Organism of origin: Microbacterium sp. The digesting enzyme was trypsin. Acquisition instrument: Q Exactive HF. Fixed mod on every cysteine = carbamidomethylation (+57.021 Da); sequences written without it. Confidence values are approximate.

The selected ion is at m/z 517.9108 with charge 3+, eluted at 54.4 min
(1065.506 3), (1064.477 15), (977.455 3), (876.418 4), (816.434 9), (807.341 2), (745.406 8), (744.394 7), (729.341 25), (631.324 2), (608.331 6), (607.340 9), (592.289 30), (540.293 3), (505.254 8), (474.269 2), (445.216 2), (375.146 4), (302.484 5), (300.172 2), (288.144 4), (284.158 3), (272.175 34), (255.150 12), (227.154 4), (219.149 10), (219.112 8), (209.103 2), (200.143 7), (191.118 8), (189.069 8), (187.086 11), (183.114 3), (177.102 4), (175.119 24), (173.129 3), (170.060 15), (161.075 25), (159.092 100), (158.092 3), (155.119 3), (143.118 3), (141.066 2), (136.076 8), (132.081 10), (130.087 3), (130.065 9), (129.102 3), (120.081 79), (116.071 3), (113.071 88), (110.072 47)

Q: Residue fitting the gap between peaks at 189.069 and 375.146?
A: Difference 186.077, in line with tryptophan (W) (residue mass 186.079).

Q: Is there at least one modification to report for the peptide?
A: No reportable modification.

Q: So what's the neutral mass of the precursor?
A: That works out to 1550.711 Da: (m/z − 1.00728) × 3.

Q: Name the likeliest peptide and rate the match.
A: GMWISTFHSACVR (99%)

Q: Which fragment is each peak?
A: 159.09 imm W, 120.08 imm F, 110.07 imm H, 272.18 WI-28 internal, 592.29 y(5), 161.08 a(2), 729.34 y(6), 175.12 y(1), 1064.48 y(9), 505.25 y(4), 189.07 b(2), 375.15 b(3), 876.42 y(7), 977.46 y(8), 158.09 y(1)-17, 300.17 WI internal, 209.10 y(3)-17(2+)

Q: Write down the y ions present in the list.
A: y1, y4, y5, y6, y7, y8 and y9.